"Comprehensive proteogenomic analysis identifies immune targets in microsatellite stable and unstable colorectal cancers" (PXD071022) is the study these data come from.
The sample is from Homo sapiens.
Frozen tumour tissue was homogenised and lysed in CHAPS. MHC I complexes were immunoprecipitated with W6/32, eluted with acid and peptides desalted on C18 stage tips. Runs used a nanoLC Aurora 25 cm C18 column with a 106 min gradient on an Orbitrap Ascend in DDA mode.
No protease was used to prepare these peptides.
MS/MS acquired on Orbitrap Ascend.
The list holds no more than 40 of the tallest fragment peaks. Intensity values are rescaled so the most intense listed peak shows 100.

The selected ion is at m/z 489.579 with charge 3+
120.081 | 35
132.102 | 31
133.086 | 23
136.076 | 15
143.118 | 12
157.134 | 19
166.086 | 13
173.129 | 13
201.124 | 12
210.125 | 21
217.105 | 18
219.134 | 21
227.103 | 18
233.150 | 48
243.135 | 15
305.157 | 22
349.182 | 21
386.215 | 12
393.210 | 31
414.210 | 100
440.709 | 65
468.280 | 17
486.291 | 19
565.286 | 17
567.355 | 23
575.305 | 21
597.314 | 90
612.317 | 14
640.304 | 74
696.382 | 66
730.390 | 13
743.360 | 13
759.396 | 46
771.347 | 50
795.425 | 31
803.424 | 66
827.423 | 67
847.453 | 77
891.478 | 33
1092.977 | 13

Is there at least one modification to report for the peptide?
No modification to report.

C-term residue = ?
F, phenylalanine.

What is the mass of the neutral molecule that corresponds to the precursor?
With 1.00728 as the proton mass, (m/z − 1.00728) × 3 = 1465.715 Da.

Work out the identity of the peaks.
[(414.210, "b3"), (597.314, "y4"), (640.304, "b5"), (827.423, "y6"), (696.382, "y5"), (771.347, "b6"), (120.081, "immonium F"), (166.086, "y1"), (386.215, "a3")]

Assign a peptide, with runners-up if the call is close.
REQPEMVFRQF (secure, 99%)

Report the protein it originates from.
Protein transport protein Sec24D (SEC24D, O94855), residues 993 to 1003.